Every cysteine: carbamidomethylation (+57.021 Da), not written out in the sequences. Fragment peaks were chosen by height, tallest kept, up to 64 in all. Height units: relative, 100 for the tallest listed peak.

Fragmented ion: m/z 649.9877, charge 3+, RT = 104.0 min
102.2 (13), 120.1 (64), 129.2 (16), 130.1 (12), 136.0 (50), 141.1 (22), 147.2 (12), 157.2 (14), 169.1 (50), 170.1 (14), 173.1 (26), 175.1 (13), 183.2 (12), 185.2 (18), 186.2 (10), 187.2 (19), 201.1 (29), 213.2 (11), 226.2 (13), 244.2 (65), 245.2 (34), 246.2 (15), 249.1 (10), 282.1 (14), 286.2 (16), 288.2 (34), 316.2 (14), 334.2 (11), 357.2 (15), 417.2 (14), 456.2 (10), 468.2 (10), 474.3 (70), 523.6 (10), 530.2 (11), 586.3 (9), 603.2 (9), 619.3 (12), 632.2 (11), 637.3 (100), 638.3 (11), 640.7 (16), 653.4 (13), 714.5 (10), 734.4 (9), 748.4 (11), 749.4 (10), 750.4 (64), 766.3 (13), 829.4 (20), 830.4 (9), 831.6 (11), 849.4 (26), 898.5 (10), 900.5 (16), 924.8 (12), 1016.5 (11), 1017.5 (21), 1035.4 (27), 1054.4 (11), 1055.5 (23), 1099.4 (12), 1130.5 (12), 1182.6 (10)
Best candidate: AEYSPAFFGEVLYGELR - 0.99
Calculated mass: 1946.9414 Da; Precursor error: -0.1 ppm; Backbone bonds with an ion: 11 of 16; Observed mass: 1946.941 Da; Order not fixed by the main ion series: A1-E2, Y3-A6, G9-E10
Ion assignments:
102.2 13 ?
120.1 64 immonium F
129.2 16 ?
130.1 12 ?
136.0 50 immonium Y
141.1 22 ?
147.2 12 ?
157.2 14 ?
169.1 50 ?
170.1 14 ?
173.1 26 a(2)
175.1 13 y(1)
183.2 12 ?
185.2 18 ?
186.2 10 ?
187.2 19 ?
201.1 29 b(2)
213.2 11 ?
226.2 13 ?
244.2 65 ?
245.2 34 ?
246.2 15 ?
249.1 10 ?
282.1 14 ?
286.2 16 ?
288.2 34 y(2)
316.2 14 ?
334.2 11 ?
357.2 15 ?
417.2 14 y(3)
456.2 10 ?
468.2 10 ?
474.3 70 y(4)
523.6 10 ?
530.2 11 b(5)-H2O
586.3 9 ?
603.2 9 ?
619.3 12 b(6)
632.2 11 ?
637.3 100 y(5)
638.3 11 y(5) M+1
640.7 16 ?
653.4 13 ?
714.5 10 ?
734.4 9 ?
748.4 11 b(7)-H2O
749.4 10 ?
750.4 64 y(6)
766.3 13 b(7)
829.4 20 ?
830.4 9 ?
831.6 11 ?
849.4 26 y(7)
898.5 10 ?
900.5 16 ?
924.8 12 ?
1016.5 11 ?
1017.5 21 y(9)-H2O
1035.4 27 y(9)
1054.4 11 ?
1055.5 23 ?
1099.4 12 b(10)
1130.5 12 ?
1182.6 10 y(10)

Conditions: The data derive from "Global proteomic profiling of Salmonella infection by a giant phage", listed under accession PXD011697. Species sampled: Salmonella phage SPN3US. Sample details: material: cells; medium: M9CA medium with glucose. Proteins were digested with trypsin. Instrument = Orbitrap Fusion Lumos. Fragment m/z values are accurate only to about 0.5.